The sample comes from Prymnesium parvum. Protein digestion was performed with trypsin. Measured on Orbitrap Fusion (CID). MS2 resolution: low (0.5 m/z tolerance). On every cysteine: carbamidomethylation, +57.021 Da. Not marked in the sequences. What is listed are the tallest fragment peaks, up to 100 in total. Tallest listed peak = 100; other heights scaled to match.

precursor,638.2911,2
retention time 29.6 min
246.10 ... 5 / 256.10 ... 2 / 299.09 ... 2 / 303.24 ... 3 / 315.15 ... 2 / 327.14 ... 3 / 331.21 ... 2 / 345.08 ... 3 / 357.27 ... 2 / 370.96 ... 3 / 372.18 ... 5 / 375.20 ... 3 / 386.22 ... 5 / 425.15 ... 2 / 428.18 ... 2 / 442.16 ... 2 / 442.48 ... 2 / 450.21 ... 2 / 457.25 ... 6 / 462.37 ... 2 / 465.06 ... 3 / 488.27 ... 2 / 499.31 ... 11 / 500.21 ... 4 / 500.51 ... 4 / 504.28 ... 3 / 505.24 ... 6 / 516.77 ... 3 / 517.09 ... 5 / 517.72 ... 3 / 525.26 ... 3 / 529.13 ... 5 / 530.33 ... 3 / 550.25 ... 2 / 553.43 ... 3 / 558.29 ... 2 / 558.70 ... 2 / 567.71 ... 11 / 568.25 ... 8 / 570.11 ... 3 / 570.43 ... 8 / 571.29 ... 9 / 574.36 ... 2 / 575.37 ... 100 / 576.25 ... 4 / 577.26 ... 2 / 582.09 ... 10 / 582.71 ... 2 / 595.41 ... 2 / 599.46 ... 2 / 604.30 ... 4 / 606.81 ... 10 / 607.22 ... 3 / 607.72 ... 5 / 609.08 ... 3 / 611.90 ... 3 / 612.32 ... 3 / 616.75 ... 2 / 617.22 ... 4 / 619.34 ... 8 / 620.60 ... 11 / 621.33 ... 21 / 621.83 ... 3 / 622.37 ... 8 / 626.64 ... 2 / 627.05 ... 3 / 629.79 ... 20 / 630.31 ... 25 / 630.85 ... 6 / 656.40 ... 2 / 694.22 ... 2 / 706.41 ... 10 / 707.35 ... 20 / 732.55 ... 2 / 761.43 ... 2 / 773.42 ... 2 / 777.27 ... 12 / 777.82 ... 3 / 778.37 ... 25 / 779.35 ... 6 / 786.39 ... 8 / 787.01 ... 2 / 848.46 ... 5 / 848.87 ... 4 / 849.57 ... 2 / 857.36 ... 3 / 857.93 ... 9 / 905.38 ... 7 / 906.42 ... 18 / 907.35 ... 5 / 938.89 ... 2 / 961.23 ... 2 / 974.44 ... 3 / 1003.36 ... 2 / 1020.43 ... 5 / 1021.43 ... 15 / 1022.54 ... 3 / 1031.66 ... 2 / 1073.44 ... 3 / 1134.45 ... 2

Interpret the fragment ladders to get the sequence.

Precursor: m/z 638.2911; charge: 2+; neutral mass: 1274.568 Da.

Beginning at water plus a proton (19.018), read the y ions from the C-terminus:
y2 246.10: +227.08 = a mass that would fit A + R, or K/Q + V, or L/I + N
y3 375.20: +129.10 = E
y4 504.28: +129.08 = E
y5 619.34: +115.06 = D
y6 706.41: +87.07 = S
y7 777.27: +70.86 = A
y8 848.46: +71.19 = A
y9 905.38: +56.92 = G
y10 1020.43: +115.05 = D
Gap from the last y ion to MH+: 255.14 = a mass that would fit R + V

b series, N-terminal residue first, counted from a proton (1.007):
b? 428.18: +427.17 = an open gap
b? 499.31: +71.13 = A
b? 570.43: +71.12 = A

That gives <gap 255.14>DGAASDEE<gap 227.08>; these steps do not settle the rest.

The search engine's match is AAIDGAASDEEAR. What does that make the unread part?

The gap of 255.14 is AAI, calculated 255.158.
The gap of 227.08 is AR, calculated 227.138.
Calculated mass 1274.574 Da; observed 1274.568 Da.

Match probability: 99%
Peak identities: 246.10 is y2, 375.20 is y3, 428.18 is b5, 499.31 is b6, 500.21 is b6 isotope, 504.28 is y4, 567.71 is y11^2, 570.43 is b7, 619.34 is y5, 706.41 is y6, 777.27 is y7, 848.46 is y8, 905.38 is y9, 1020.43 is y10